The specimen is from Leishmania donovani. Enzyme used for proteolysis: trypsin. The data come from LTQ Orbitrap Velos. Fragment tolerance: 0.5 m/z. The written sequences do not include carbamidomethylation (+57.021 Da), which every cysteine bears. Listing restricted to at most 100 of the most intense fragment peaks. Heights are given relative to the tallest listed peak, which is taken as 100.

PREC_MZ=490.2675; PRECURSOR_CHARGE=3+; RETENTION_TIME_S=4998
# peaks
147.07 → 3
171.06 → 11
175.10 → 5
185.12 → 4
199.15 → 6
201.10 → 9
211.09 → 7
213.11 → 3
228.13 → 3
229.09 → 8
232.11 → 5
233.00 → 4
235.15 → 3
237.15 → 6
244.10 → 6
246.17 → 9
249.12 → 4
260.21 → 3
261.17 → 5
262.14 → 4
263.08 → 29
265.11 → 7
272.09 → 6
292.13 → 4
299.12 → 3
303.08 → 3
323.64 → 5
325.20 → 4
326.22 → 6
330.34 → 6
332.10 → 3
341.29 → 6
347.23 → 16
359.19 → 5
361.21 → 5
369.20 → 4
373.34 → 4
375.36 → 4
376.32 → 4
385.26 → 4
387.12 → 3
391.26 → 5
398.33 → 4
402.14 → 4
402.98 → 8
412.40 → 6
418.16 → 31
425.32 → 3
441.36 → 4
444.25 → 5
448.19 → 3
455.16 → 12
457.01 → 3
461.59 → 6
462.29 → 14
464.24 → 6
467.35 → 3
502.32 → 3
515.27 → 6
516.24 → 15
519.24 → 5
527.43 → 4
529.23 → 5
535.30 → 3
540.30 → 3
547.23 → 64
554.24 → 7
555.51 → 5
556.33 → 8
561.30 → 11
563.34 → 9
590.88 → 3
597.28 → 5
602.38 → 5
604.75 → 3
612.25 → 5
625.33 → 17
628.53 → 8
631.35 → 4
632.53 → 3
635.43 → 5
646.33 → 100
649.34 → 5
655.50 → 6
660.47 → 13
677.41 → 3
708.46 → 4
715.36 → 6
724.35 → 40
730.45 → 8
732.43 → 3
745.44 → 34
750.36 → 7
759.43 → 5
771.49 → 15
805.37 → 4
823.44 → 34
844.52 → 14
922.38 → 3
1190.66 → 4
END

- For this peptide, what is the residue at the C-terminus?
  K, that is, lysine.

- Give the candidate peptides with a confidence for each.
  YPGHVAVVVEAAEK, very strong, 99%

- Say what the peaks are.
  646.33 → y6
547.23 → y5
724.35 → b7
823.44 → b8
745.44 → y7
418.16 → y4
625.33 → b6
347.23 → y3
844.52 → y8
455.16 → b4
554.24 → b5
529.23 → y5-H2O
261.17 → b2
373.34 → y7++
147.07 → y1